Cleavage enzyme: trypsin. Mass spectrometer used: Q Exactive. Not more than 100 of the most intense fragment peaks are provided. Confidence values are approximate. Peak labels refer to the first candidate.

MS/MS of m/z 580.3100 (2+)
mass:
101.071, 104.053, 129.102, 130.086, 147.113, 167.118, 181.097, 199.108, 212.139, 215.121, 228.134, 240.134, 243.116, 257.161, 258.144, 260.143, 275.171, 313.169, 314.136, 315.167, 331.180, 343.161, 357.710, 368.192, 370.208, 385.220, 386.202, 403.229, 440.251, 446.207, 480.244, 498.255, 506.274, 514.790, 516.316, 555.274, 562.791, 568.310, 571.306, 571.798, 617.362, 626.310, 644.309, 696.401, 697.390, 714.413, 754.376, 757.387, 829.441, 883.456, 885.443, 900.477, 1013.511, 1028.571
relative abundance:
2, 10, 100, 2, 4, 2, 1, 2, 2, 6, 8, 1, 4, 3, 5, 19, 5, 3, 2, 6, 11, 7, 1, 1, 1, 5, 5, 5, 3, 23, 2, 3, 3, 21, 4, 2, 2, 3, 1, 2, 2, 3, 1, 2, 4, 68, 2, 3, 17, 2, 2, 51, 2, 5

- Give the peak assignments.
  y1+ +K = 147.113 | y2+ +Q = 275.171 | y3+ +Q = 403.229 | y4+ +L = 516.316 | y5+ +T = 617.362 | y6+ +P = 714.413 | y6++ = 357.710 | y7+ +D = 829.441 | y8+ +A = 900.477 | y9+ +K = 1028.571 | y9++ = 514.790 | b2+ +MK = 260.143 | b3+ +A = 331.180 | b4+ +D = 446.207 | b6+ +PT = 644.309 | b7+ +L = 757.387 | b8+ +Q = 885.443 | b9+ +Q = 1013.511 | y1-H2O+ = 129.102 | y1-NH3+ = 130.086 | y2-H2O+ = 257.161 | y2-NH3+ = 258.144 | y3-H2O+ = 385.220 | y3-NH3+ = 386.202 | y6-H2O+ = 696.401 | y6-NH3+ = 697.390 | y8-NH3+ = 883.456 | y9-NH3++ = 506.274 | b2-NH3+ = 243.116 | b3-H2O+ = 313.169 | b9-H2O++ = 498.255 | precursor-H2O++ = 571.306 | precursor-NH3++ = 571.798 | internal PT-H2O = 181.097 | internal PT = 199.108 | internal DPT = 314.136 | internal KAD = 315.167 | internal LQQ = 370.208 | internal PTLQ = 440.251 | internal PTLQQ = 568.310 | imm. Q = 101.071 | imm. M = 104.053

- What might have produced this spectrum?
  MKADPTLQQK
Confidence in the match: near certain
Other possibilities: n/a

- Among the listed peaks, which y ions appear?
  y1, y2, y3, y4, y5, y6, y7, y8 and y9.

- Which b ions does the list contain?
  b2, b3, b4, b6, b7, b8 and b9.

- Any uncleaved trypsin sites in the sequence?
  It contains 1, located after K2.

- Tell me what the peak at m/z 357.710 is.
  The peak at m/z 357.710 is y6++: the last 6 residues (PTLQQK), charge 2+.